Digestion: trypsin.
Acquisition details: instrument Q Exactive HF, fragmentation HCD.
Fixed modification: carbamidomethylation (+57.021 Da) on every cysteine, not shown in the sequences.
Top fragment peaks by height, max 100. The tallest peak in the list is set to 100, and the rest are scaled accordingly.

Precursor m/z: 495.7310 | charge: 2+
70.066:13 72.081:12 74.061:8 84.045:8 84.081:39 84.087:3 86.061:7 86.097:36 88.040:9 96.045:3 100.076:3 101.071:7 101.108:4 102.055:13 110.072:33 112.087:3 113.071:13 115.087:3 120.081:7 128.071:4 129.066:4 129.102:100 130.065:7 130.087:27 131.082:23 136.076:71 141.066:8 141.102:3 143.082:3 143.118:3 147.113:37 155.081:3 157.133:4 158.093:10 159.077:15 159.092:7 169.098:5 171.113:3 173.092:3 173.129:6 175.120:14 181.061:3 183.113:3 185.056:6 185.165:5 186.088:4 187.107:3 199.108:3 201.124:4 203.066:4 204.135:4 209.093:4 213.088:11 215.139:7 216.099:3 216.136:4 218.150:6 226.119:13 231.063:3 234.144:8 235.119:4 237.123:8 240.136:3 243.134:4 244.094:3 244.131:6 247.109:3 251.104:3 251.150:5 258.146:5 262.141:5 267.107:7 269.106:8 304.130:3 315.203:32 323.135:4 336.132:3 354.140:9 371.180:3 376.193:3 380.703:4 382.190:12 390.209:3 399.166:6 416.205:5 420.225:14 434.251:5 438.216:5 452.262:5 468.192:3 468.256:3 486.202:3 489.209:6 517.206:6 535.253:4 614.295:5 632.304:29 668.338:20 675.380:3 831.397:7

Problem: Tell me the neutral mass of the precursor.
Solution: In daltons, 989.447, from (m/z − 1.00728) × 2.

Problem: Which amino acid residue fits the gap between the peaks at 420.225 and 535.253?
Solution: Measured gap 115.028 versus residue mass 115.027: a match to aspartate (D).

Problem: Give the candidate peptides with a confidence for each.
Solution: DDKPDWSK
How sure: confident, 99%

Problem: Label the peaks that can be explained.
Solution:
70.066  imm. P
84.081  imm. K-NH3
88.040  a1+
101.108  imm. K
129.102  y1-H2O+
130.087  y1-NH3+
147.113  y1+
159.092  imm. W
203.066  a2+
216.136  y2-H2O+
231.063  b2+
234.144  y2+
380.703  y6++
420.225  y3+
438.216  y7++
535.253  y4+
614.295  y5-H2O+
632.304  y5+